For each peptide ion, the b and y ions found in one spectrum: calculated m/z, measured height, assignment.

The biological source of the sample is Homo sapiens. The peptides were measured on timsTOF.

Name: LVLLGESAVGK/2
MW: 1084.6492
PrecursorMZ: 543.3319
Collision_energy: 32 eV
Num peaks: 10
213.160 14 b2
326.244 12 b3
374.240 7 y4
461.272 45 y5
590.314 12 y6
647.336 100 y7
760.420 56 y8
783.461 7 b8
873.504 35 y9
972.572 38 y10

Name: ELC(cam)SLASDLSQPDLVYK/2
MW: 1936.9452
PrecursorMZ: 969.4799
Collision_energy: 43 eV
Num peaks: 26
310.176 21 y2
403.165 29 b3
409.245 19 y3
490.197 10 b4
522.329 10 y4
603.281 43 b5
637.356 27 y5
674.318 50 b6
734.408 100 y6
761.350 14 b7
862.467 26 y7
876.377 31 b8
949.499 10 y8
989.461 23 b9
1062.583 12 y9
1076.493 14 b10
1177.610 15 y10
1204.551 8 b11
1264.642 12 y11
1301.604 16 b12
1335.679 28 y12
1448.763 16 y13
1529.715 10 b14
1535.795 13 y14
1628.784 12 b15
1695.826 8 y15

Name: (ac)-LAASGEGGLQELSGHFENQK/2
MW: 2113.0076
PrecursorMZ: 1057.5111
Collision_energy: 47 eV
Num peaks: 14
442.230 69 b5
518.257 49 y4
628.294 84 b7
665.325 30 y5
685.315 77 b8
798.399 62 b9
802.384 40 y6
859.406 62 y7
926.458 98 b10
1055.500 100 b11
1059.522 72 y9
1168.584 40 b12
1188.564 36 y10
1316.623 32 y11